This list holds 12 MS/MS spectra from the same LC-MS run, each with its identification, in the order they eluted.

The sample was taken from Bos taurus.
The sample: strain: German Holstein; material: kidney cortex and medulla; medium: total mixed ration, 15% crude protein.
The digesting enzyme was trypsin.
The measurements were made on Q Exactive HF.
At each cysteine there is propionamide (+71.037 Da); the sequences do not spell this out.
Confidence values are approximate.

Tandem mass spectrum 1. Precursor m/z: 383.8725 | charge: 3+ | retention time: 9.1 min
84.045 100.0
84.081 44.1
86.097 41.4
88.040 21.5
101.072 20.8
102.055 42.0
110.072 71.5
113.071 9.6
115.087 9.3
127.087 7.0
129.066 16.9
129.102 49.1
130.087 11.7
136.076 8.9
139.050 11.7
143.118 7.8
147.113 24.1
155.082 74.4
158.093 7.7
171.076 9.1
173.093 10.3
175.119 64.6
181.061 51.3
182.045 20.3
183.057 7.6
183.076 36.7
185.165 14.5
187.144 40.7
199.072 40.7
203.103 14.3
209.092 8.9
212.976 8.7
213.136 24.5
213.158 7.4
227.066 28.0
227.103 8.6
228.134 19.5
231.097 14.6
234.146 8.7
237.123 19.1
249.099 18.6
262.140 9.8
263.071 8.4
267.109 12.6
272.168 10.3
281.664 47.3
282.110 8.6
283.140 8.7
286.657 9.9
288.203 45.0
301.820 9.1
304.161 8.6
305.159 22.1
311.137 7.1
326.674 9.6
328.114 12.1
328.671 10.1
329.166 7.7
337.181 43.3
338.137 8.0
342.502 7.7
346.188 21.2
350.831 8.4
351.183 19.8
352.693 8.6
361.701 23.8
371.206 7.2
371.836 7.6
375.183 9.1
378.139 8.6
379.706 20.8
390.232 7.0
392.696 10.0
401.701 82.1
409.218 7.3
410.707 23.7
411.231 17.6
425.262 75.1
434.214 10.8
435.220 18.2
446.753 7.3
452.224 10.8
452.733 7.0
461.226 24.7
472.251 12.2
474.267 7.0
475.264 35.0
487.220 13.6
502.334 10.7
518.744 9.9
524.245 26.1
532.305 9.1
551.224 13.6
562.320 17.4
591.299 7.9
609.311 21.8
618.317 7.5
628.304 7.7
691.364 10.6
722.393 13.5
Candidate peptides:
  EAGAVIHTHSK: 0.99
Share of listed intensity explained: 32%
Labelled peaks: {"immonium E-18": 84.045, "immonium K-17": 84.081, "immonium L/I": 86.097, "a1": 102.055, "immonium H": 110.072, "y1-18": 129.102, "y1-17": 130.087, "y1": 147.113, "a2": 173.093, "b2-18": 183.076, "int(GAV)": 228.134, "y2": 234.146, "y5^2": 305.159, "b4-18": 311.137, "y6-18^2": 352.693, "y6^2": 361.701, "y3": 371.206, "y7^2": 411.231, "y8^2": 446.753, "y4": 472.251, "y9^2": 475.264, "y5-18": 591.299, "y5": 609.311, "y6": 722.393}

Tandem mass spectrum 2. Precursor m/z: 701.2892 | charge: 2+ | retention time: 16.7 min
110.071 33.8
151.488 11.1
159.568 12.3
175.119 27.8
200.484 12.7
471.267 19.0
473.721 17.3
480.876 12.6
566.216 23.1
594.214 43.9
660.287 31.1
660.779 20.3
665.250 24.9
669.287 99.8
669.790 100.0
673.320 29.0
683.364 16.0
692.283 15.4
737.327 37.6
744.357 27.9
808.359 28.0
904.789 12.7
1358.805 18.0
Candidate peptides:
  [Gln->pyro-Glu]-QETDHASDM[Oxidation]VNR: 0.90
Share of listed intensity explained: 76%
Labelled peaks: {"immonium H": 110.071, "y1": 175.119, "y4-64": 471.267, "a5": 566.216, "b5": 594.214, "b6": 665.250, "parent-64^2": 669.287, "parent-64^2 M+1": 669.790, "y6-64": 673.320, "parent-18^2": 692.283, "y6": 737.327, "y7-64": 744.357, "y7": 808.359}

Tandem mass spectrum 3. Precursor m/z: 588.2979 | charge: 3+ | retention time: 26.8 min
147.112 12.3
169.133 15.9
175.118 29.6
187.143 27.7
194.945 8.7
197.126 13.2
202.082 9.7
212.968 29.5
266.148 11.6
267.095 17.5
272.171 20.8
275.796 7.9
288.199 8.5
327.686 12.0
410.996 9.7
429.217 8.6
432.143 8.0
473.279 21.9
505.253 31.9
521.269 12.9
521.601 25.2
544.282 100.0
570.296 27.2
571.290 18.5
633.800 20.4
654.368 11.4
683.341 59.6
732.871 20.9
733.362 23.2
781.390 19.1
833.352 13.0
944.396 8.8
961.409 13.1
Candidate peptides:
  GGSPVVQEPEEPPERR: 0.90
Share of listed intensity explained: 34%
Labelled peaks: {"y1": 175.118, "b3": 202.082, "y5^2": 327.686, "y8^2": 505.253, "y13^3": 521.269, "y10^2": 633.800, "y5": 654.368, "y11^2": 683.341, "y12^2": 732.871, "y13^2": 781.390}

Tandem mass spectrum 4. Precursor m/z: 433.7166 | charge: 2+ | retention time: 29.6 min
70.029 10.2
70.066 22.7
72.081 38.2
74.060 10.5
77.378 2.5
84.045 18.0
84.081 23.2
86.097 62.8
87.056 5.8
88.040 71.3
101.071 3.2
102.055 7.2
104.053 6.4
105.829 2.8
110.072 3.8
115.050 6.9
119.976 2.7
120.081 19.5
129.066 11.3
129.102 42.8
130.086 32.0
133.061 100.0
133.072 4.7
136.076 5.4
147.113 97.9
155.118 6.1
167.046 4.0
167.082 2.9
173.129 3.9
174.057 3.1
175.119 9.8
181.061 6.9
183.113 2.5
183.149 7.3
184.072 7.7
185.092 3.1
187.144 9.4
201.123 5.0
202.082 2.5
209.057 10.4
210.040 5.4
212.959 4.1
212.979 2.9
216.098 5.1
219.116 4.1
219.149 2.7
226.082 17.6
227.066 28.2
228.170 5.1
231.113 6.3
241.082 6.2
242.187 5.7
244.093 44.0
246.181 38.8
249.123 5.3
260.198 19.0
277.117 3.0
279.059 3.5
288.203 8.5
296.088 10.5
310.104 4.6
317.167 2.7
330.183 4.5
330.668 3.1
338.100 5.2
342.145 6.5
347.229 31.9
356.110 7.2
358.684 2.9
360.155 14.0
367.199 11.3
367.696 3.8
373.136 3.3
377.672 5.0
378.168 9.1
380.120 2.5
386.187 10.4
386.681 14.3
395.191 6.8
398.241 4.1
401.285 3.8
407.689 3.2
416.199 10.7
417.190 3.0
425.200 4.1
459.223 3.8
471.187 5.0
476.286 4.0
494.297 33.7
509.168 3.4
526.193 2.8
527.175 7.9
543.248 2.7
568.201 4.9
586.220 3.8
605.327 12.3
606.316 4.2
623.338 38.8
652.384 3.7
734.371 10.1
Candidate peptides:
  DQEFTVK: 0.99
Share of listed intensity explained: 57%
Labelled peaks: {"immonium V": 72.081, "immonium T": 74.060, "immonium E-18": 84.045, "immonium K-17": 84.081, "a1": 88.040, "immonium Q": 101.071, "immonium E": 102.055, "immonium F": 120.081, "y1-18": 129.102, "y1-17": 130.086, "y1": 147.113, "int(TV-28)": 173.129, "int(TV-18)": 183.113, "int(TV)": 201.123, "a2": 216.098, "b2-18": 226.082, "b2-17": 227.066, "y2-18": 228.170, "int(FT-18)": 231.113, "b2": 244.093, "y2": 246.181, "int(FT)": 249.123, "int(EF)": 277.117, "y3": 347.229, "b3-17": 356.110, "int(EFT-18)": 360.155, "y6-18^2": 367.199, "b3": 373.136, "int(EFT)": 378.168, "parent-17^2": 425.200, "y4-18": 476.286, "y4": 494.297, "y5-18": 605.327, "y5-17": 606.316, "y5": 623.338, "y6-17": 734.371}

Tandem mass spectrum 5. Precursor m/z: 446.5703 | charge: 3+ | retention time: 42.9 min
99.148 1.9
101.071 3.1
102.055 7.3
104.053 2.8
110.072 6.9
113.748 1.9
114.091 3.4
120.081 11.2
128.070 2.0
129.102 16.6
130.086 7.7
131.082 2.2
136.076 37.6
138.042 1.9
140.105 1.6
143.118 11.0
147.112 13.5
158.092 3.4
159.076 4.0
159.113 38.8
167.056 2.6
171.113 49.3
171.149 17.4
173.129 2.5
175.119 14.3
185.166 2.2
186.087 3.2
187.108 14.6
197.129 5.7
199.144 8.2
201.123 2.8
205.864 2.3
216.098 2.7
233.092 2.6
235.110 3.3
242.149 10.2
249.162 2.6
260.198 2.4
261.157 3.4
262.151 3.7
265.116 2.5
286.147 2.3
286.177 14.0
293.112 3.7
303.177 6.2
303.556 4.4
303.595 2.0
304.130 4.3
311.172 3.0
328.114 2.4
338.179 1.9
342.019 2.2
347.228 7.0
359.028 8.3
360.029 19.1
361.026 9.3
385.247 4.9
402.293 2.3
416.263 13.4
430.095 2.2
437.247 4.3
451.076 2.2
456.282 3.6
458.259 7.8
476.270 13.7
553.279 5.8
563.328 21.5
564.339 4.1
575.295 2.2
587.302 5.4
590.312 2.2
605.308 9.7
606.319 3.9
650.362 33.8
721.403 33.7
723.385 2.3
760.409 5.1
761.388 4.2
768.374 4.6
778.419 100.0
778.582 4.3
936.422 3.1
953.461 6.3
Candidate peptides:
  SVVVANYEESIK: 0.99
Share of listed intensity explained: 30%
Labelled peaks: {"immonium E": 102.055, "y1-18": 129.102, "y1-17": 130.086, "immonium Y": 136.076, "y1": 147.112, "a2": 159.113, "b2": 187.108, "y2": 260.198, "b3": 286.177, "y3": 347.228, "b4": 385.247, "b5": 456.282, "y4-18": 458.259, "y4": 476.270, "y5-18": 587.302, "y5": 605.308, "y6": 768.374, "y8-17": 936.422, "y8": 953.461}
Apparently also in the isolation window: IGASFLQR/2 at m/z 446.26, with b2 171.113, y1 175.119, b3 242.149, y2 303.177, y3 416.263, y4 563.328, y5 650.362, y6 721.403, y7 778.419

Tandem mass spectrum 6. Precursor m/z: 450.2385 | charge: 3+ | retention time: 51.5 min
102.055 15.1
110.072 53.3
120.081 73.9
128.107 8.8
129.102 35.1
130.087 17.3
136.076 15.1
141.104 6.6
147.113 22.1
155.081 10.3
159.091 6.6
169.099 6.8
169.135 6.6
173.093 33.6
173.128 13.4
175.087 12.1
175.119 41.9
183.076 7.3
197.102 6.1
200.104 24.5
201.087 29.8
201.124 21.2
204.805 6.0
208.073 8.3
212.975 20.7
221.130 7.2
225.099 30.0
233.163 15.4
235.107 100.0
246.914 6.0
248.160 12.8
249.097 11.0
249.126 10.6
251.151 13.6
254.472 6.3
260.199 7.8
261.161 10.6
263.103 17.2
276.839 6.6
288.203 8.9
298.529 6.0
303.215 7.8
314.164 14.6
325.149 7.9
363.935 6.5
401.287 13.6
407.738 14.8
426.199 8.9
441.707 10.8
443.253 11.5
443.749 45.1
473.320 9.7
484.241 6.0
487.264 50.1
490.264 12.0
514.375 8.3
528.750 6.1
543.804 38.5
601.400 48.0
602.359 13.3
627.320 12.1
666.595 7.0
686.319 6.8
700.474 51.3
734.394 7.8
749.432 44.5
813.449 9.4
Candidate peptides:
  DFISHFEGLKR: 0.99
Share of listed intensity explained: 41%
Labelled peaks: {"immonium E": 102.055, "immonium H": 110.072, "immonium F": 120.081, "y1": 175.119, "a2": 235.107, "b2": 263.103, "y2": 303.215, "y7^2": 443.749, "y4": 473.320, "y8^2": 487.264, "y9^2": 543.804, "y5": 602.359, "y6": 749.432}

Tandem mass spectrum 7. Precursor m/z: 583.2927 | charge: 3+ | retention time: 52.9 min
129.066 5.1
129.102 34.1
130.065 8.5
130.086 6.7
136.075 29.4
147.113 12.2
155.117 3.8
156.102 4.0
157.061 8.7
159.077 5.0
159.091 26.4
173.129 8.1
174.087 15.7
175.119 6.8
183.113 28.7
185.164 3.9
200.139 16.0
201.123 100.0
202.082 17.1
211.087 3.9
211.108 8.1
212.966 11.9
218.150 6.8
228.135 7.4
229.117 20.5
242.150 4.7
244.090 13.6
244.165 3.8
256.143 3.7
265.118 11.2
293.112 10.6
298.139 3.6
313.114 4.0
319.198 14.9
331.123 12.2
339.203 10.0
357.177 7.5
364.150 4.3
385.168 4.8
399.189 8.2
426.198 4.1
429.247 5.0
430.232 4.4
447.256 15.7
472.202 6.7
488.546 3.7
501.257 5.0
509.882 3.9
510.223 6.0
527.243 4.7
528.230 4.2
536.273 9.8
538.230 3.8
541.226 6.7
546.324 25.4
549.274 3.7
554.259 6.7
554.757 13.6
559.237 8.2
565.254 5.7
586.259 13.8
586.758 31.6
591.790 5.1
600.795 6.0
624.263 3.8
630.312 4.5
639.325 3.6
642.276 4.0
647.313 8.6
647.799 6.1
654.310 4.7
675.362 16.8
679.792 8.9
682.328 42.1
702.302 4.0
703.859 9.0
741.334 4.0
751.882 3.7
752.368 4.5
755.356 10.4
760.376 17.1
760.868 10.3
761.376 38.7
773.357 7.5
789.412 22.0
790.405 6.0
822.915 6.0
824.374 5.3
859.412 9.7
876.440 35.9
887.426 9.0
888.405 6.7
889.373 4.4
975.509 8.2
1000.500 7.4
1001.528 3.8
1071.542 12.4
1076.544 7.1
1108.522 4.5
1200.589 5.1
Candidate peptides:
  DIQDSLTVSNEVQTAK: 0.99
Share of listed intensity explained: 42%
Labelled peaks: {"y1-18": 129.102, "y1-17": 130.086, "y1": 147.113, "y2-18": 200.139, "a2": 201.123, "b2-18": 211.108, "y2": 218.150, "b2": 229.117, "int(QDS-18)": 313.114, "y3": 319.198, "int(QDS)": 331.123, "b3": 357.177, "y4-18": 429.247, "y4-17": 430.232, "y4": 447.256, "b4": 472.202, "b5-18": 541.226, "y5": 546.324, "b5": 559.237, "b6-18": 654.310, "y6": 675.362, "b7-18": 755.356, "y14^2": 760.376, "b7": 773.357, "y7": 789.412, "y8-17": 859.412, "y8": 876.440, "y9": 975.509, "y10": 1076.544}

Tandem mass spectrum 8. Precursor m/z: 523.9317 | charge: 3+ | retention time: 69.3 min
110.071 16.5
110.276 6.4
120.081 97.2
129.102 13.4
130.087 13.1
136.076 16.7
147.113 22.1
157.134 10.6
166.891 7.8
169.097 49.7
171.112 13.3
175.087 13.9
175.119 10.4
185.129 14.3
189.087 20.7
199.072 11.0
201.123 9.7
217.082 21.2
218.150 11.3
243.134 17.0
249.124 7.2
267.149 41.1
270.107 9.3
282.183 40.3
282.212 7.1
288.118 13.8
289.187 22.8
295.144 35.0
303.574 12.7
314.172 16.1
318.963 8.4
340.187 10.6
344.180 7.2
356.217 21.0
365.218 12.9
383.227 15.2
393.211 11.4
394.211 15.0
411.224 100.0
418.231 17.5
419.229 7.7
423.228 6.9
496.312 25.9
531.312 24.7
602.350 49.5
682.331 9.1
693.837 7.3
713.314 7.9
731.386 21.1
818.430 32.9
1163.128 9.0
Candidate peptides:
  FFVADTASEALEAAK: 0.99
Share of listed intensity explained: 56%
Labelled peaks: {"immonium F": 120.081, "y1-18": 129.102, "y1-17": 130.087, "y1": 147.113, "int(AL-28)": 157.134, "int(VA)": 171.112, "int(AL)": 185.129, "int(DT-28)": 189.087, "int(DT-18)": 199.072, "y2-17": 201.123, "int(DT)": 217.082, "y2": 218.150, "int(LE)": 243.134, "a2": 267.149, "int(ADT-18)": 270.107, "int(ADT)": 288.118, "y3": 289.187, "b2": 295.144, "int(EAL)": 314.172, "b3": 394.211, "y4": 418.231, "y5": 531.312, "y6": 602.350, "y7": 731.386, "y8": 818.430}

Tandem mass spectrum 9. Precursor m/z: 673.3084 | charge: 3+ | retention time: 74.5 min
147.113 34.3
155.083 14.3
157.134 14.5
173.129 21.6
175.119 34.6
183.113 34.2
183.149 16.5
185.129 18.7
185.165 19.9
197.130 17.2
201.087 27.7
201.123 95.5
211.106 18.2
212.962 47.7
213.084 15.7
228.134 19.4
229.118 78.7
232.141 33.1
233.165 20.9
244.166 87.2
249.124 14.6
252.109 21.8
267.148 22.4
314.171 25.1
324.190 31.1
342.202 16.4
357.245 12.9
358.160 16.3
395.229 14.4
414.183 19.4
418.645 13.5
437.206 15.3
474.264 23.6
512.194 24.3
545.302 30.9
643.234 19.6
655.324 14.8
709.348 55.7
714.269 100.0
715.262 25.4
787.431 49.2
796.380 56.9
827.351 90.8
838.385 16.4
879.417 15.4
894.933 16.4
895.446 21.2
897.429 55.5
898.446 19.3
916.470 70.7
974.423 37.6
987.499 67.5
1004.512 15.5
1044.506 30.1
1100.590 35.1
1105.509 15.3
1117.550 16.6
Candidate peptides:
  HNEMMAIFFTSGTSGYPK: 0.99
Share of listed intensity explained: 36%
Labelled peaks: {"y1": 147.113, "y2": 244.166, "b2": 252.109, "b7^2": 414.183, "b4": 512.194, "b5": 643.234, "y7": 709.348, "b6": 714.269, "y8": 796.380, "b7": 827.351, "y9-18": 879.417, "y9": 897.429, "b8": 974.423, "y10": 1044.506}

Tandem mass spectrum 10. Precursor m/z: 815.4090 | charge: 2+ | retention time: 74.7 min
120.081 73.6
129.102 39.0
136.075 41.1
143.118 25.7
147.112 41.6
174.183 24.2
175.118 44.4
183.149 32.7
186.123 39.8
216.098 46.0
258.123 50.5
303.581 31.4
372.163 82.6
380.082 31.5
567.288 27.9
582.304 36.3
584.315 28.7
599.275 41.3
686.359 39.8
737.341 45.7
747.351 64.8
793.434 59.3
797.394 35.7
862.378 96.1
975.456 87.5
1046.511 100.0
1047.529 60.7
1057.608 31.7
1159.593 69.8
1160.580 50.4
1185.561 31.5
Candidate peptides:
  AWNVLALDGSNWQR: 0.99
Share of listed intensity explained: 43%
Labelled peaks: {"y1": 175.118, "b2": 258.123, "b3": 372.163, "b5-17": 567.288, "b5": 584.315, "y6": 747.351, "y7": 862.378, "y8": 975.456, "y9": 1046.511, "y10": 1159.593}

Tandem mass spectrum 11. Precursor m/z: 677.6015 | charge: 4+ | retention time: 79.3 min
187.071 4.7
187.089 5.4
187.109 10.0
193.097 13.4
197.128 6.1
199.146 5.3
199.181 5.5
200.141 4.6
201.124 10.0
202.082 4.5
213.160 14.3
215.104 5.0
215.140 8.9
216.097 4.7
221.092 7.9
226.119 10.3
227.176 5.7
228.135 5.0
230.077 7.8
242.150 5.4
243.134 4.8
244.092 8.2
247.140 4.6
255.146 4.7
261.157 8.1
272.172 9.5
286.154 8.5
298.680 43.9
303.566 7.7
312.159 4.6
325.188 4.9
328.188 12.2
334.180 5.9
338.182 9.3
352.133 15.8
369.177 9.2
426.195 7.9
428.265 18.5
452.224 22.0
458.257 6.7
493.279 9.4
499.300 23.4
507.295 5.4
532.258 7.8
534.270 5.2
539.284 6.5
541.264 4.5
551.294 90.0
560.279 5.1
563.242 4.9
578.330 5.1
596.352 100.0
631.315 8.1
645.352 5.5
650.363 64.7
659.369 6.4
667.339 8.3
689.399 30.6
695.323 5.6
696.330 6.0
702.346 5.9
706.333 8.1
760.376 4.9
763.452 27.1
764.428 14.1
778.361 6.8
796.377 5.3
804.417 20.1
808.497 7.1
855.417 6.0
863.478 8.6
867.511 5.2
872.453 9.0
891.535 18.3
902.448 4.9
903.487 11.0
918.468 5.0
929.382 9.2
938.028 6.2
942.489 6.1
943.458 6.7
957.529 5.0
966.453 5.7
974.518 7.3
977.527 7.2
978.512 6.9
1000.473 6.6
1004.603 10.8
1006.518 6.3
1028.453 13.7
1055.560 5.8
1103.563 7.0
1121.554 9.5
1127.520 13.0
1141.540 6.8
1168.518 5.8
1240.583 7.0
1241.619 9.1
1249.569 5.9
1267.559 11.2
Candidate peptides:
  VIDVFAM[Oxidation]PQSGTGVSVEAVDPVFQAK: 0.90
Share of listed intensity explained: 12%
Labelled peaks: {"y2-17": 201.124, "b2": 213.160, "y4^2": 247.140, "b3": 328.188, "y4": 493.279, "b6": 645.352, "y6": 689.399, "y7": 804.417, "y8": 903.487, "y9": 974.518, "b9-17": 1000.473, "y10": 1103.563}

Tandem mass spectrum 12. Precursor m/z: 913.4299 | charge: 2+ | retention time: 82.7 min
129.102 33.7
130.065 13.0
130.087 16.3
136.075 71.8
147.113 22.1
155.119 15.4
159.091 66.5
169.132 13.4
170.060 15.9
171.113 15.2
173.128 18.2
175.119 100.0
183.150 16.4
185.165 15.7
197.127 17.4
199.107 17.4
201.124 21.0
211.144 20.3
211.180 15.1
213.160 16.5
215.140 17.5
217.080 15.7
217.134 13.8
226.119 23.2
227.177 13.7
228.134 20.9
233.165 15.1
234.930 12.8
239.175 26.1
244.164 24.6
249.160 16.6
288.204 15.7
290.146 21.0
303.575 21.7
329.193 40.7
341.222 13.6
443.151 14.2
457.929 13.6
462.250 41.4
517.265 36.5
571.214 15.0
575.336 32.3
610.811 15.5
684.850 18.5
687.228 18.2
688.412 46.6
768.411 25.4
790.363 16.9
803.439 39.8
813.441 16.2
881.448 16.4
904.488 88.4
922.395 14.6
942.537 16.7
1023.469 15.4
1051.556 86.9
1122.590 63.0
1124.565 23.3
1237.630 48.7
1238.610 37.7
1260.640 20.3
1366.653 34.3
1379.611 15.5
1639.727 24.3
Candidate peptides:
  WGTDEDAFTDILCLR: 0.90
Share of listed intensity explained: 42%
Labelled peaks: {"immonium W": 159.091, "y1": 175.119, "int(TD)": 217.080, "int(IL)": 227.177, "y2": 288.204, "y3": 462.250, "b5-18": 571.214, "y4": 575.336, "y10-17^2": 610.811, "y5": 688.412, "y6": 803.439, "y7": 904.488, "y8": 1051.556, "y9": 1122.590, "y10": 1237.630, "y11": 1366.653}